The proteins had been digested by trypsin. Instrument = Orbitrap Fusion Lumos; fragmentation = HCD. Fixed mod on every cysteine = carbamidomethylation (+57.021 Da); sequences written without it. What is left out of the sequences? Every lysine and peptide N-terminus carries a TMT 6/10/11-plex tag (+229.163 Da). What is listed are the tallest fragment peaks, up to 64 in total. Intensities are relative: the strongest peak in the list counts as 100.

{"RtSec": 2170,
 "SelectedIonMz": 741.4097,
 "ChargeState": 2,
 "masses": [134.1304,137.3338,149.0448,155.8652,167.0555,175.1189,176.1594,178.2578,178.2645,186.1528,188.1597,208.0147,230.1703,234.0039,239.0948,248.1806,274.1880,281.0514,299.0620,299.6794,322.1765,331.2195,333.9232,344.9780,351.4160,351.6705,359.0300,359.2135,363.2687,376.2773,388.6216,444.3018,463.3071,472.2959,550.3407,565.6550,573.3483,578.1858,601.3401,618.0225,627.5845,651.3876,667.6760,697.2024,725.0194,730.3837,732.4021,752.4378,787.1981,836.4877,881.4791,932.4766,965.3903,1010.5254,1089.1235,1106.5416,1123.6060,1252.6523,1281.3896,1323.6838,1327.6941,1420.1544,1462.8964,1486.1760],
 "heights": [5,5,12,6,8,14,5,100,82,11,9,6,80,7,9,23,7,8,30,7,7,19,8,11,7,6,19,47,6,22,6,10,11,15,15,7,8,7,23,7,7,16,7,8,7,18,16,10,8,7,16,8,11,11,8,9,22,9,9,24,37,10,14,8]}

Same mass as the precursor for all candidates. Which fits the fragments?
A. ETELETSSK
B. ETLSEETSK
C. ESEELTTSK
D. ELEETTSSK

Answer: D (ELEETTSSK).

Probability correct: 99%
Marked peaks:
whole tag: 230.1703
a1: 331.2195
b1: 359.2135
y1: 376.2773
a2: 444.3018
y2: 463.3071
b2: 472.2959
y3: 550.3407
a3: 573.3483
b3: 601.3401
y4: 651.3876
b4: 730.3837
prec-H2O++: 732.4021
y5: 752.4378
y6: 881.4791
b6: 932.4766
y7: 1010.5254
b8: 1106.5416
y8: 1123.6060